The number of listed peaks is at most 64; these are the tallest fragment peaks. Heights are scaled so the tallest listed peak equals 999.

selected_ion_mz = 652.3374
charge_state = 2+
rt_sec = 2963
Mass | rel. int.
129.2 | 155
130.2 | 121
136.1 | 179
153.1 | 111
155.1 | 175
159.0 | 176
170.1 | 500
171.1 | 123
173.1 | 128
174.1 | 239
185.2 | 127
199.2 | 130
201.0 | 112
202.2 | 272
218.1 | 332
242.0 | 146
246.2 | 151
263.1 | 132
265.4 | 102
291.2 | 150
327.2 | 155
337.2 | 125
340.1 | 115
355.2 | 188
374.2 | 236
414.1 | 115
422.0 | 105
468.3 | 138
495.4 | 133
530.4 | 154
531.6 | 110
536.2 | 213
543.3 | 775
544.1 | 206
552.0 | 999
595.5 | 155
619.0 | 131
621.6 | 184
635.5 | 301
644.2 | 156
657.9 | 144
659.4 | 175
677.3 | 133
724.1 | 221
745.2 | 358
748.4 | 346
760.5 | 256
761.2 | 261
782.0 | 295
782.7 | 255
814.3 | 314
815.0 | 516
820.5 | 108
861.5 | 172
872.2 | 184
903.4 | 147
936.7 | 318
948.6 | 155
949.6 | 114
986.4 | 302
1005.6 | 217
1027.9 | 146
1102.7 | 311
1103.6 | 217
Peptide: NSPGSIIVNMSGK (high, 99%)
Modifications: none; Formula: C54H94N16O19S; Calculated mass: 1302.6602 Da; Matched intensity: 30%; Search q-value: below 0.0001; Organism: Mycolicibacterium smegmatis; Precursor neutral mass: 1302.660 Da
Fragment annotation: 552.0 = y11++ | 748.4 = y7 | 1102.7 = y11 | 635.5 = y6 | 202.2 = b2 | 174.1 = a2 | 1005.6 = y10 | 1103.6 = y11 iso1 | 536.2 = y5 | 861.5 = y8 | 595.5 = y12++ | 129.2 = y1-H2O | 948.6 = y9 | 291.2 = y3 | 185.2 = b2-NH3 | 949.6 = y9 iso1

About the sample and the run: Species sampled: Mycolicibacterium smegmatis. Sample details: material: whole cells; medium: Middlebrook 7H9; time: mid-exponential phase (OD600 0.8); genotype: wild type. The digest was prepared with trypsin. The instrument in this experiment was Orbitrap Fusion. Fragment masses are of low resolution, good to about 0.5 m/z.